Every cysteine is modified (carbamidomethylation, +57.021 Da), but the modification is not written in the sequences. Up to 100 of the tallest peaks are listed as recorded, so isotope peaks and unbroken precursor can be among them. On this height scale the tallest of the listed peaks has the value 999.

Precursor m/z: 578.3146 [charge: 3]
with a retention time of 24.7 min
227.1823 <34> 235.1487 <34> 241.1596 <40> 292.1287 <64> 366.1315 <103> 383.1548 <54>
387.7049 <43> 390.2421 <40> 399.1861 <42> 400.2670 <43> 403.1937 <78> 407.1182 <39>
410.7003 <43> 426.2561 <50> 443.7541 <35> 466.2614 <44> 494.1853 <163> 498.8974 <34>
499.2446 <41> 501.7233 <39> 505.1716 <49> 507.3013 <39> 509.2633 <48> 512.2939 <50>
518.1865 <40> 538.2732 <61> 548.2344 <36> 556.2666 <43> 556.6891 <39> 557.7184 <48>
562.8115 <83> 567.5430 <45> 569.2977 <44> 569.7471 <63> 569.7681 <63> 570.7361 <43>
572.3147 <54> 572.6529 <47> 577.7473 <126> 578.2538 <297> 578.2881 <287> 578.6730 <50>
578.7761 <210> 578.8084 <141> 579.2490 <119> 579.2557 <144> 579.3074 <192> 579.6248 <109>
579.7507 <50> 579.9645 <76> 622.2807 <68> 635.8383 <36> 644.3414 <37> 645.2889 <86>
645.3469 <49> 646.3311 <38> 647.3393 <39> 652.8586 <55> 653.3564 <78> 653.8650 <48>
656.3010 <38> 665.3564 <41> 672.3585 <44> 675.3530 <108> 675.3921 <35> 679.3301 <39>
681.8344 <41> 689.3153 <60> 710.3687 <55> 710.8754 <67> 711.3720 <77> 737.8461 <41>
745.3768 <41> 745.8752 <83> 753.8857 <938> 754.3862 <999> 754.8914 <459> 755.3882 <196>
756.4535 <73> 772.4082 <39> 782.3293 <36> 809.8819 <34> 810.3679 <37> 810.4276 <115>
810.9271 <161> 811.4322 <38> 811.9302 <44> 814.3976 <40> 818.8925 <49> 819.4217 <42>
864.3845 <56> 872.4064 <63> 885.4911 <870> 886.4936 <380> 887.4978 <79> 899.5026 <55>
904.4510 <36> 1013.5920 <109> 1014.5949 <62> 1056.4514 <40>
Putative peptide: LLSDYQKPLYSHIR
Estimated probability: 0.50
Also possible: LISDYQKPLYSHIR 0.50
Neutral mass: 1731.922 Da
Peak identities for the first candidate:
* 754.3862 = y12++ M+1
* 753.8857 = y12++
* 885.4911 = y7
* 754.8914 = y12++ M+2
* 886.4936 = y7 M+1
* 755.3882 = y12++ M+3
* 494.1853 = internal SDYQ
* 810.9271 = y13++ M+1
* 810.4276 = y13++
* 1013.5920 = y8
* 675.3530 = y5
* 366.1315 = internal SDY
* 562.8115 = y9-NH3++
* 887.4978 = y7 M+2
* 653.3564 = y10++ M+1
* 711.3720 = y11++ M+2
* 710.8754 = y11++ M+1
* 1014.5949 = y8 M+1
* 710.3687 = y11++
* 652.8586 = y10++
* 572.3147 = precursor-H2O+++
* 512.2939 = y4
* 572.6529 = precursor-H2O+++ M+1
* 811.9302 = y13++ M+3
* 745.3768 = y12-NH3++
* 507.3013 = y8++
* 646.3311 = b11-NH3++
* 811.4322 = y13++ M+2
* 644.3414 = y10-NH3++

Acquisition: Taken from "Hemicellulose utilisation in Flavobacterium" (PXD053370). Biological source: Flavobacterium sp. F52. Sample details: strain: DSM2064 (UW101); material: whole cells; medium: minimal A medium with xyloglucan. The protease used was trypsin. Data acquired on Orbitrap Fusion.